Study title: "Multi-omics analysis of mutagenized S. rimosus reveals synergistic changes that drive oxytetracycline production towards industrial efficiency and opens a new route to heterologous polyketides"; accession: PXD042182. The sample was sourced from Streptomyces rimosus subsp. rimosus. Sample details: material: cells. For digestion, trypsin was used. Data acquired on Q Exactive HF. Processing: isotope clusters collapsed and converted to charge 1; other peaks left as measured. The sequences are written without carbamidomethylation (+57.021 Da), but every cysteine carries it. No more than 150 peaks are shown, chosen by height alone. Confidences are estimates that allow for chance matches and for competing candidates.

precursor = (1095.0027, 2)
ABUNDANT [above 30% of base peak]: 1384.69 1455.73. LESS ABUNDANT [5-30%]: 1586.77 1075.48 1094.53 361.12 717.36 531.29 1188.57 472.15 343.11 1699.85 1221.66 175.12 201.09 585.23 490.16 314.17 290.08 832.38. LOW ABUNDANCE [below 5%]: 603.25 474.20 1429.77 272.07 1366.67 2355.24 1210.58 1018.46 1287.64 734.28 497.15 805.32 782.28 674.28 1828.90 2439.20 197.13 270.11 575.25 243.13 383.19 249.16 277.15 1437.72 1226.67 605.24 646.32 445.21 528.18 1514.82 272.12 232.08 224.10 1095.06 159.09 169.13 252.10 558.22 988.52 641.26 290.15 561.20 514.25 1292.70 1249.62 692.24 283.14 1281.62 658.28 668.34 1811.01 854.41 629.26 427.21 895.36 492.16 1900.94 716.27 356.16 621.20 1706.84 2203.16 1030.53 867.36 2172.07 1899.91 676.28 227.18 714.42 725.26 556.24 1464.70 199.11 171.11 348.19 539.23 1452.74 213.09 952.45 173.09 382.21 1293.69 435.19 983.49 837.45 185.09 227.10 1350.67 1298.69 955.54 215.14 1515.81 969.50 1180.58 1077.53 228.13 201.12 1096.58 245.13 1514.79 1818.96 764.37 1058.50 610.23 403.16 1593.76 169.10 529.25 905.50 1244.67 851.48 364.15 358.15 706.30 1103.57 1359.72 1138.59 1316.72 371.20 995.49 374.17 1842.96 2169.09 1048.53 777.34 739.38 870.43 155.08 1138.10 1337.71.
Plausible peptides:
1. ECAELMAPVLGWDADQIDR - 0.99
Modifications: only the fixed ones
Formula: C93H145N25O32S2
Organism: Streptomyces rimosus
Peak identities:
* 159.09 = immonium W
* 169.10 = internal AP
* 169.13 = internal PV-CO
* 171.11 = internal LG
* 173.09 = internal AE-CO
* 175.12 = y1
* 197.13 = internal PV
* 201.09 = internal AE
* 215.14 = internal EL-CO
* 232.08 = internal CA
* 243.13 = internal EL
* 245.13 = internal LM
* 272.07 = b2-H2O
* 290.08 = b2
* 290.15 = y2
* 314.17 = internal AEL
* 343.11 = b3-H2O
* 356.16 = internal ELM-H2O
* 361.12 = b3
* 374.17 = internal ELM
* 445.21 = internal AELM
* 472.15 = b4-H2O
* 474.20 = internal CAEL
* 490.16 = b4
* 531.29 = y4
* 575.25 = a5
* 585.23 = b5-H2O
* 603.25 = b5
* 646.32 = y5
* 668.34 = internal PVLGWD
* 706.30 = a6
* 717.36 = y6
* 734.28 = b6
* 805.32 = b7
* 832.38 = y7
* 1018.46 = y8
* 1075.48 = y9
* 1188.57 = y10
* 1287.64 = y11
* 1366.67 = y12-H2O
* 1384.69 = y12
* 1437.72 = y13-H2O
* 1455.73 = y13
* 1586.77 = y14
* 1699.85 = y15
* 1828.90 = y16